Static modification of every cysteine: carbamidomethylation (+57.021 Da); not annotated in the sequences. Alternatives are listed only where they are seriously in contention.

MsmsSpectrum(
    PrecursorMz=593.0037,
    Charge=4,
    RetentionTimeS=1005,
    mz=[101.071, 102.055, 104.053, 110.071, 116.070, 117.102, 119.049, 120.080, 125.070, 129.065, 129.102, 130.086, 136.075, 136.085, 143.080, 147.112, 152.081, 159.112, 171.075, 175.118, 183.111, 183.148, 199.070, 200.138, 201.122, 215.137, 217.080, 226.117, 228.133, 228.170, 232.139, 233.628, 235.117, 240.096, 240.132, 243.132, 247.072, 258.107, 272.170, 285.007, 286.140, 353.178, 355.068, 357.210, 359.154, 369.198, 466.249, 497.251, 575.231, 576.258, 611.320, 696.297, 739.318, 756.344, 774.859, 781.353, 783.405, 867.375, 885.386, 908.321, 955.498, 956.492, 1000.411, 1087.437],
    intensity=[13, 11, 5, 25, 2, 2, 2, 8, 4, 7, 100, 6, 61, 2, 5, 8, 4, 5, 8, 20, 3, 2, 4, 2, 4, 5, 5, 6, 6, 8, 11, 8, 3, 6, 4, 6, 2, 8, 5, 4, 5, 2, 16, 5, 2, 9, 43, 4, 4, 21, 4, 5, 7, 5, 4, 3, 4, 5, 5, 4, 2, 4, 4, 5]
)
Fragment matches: 136.075 immonium Y, 466.249 y4, 110.071 immonium H, 576.258 b6, 175.118 y1, 101.071 immonium Q, 102.055 immonium E, 232.139 y2, 369.198 y3, 233.628 y4++, 739.318 b7, 696.297 y6, 867.375 b8, 104.053 immonium M, 359.154 DKD internal
Interpretation: KGSSTDYQESMDTDKDDPHGR 90%
Modified residues: none; Monoisotopic mass: 2367.9873 Da; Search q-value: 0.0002; Species: Homo sapiens; Neutral mass: 2367.986 Da

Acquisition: The sample analysed here came from Homo sapiens. The study examines how the circadian clock protein BMAL1 protects primate mesenchymal progenitor cells from aging by stabilizing heterochromatin and silencing LINE1. This dataset identifies BMAL1-interacting proteins by pull-down with BMAL1 as bait compared with a luciferase (Luc) control, followed by LC-MS/MS. Proteins were digested with trypsin. Fragmentation: HCD; instrument: Q Exactive.